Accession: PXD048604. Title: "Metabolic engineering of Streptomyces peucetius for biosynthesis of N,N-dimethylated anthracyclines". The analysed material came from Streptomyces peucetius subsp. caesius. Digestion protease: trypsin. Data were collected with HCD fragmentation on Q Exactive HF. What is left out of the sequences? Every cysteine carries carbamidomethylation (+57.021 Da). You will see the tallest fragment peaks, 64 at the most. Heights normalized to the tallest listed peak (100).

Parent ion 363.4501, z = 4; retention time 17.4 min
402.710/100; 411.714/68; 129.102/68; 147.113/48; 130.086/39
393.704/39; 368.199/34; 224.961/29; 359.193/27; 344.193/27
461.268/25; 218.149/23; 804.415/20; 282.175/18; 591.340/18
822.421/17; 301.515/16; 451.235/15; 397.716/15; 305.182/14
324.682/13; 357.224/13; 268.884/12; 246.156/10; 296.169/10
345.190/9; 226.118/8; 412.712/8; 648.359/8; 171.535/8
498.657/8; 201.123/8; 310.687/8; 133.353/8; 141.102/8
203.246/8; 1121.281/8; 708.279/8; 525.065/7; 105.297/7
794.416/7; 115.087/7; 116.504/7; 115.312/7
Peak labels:
129.102,y(1)-H2O
130.086,y(1)-NH3
147.113,y(1)
201.123,b(2)
218.149,y(2)
296.169,b(5)++
305.182,y(3)
324.682,b(6)++
344.193,y(4)-H2O
357.224,b(3)
359.193,prec-NH3++++
368.199,b(7)++
393.704,y(9)-NH3++
402.710,b(8)-H2O++
411.714,b(8)++
451.235,b(9)-H2O++
461.268,y(5)
591.340,b(5)
648.359,b(6)
804.415,b(8)-H2O
822.421,b(8)
Rank 1: ISRPHGSSPAVGSAK, 99%
PTMs: none
Formula: C61H103N21O20
Monoisotopic mass: 1449.7688 Da
Matched intensity: 73%
Cleavages seen: 10 of 14
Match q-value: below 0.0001
Residues the ladder does not order: I1-S2, P4-H5, P9-A10, V11-G12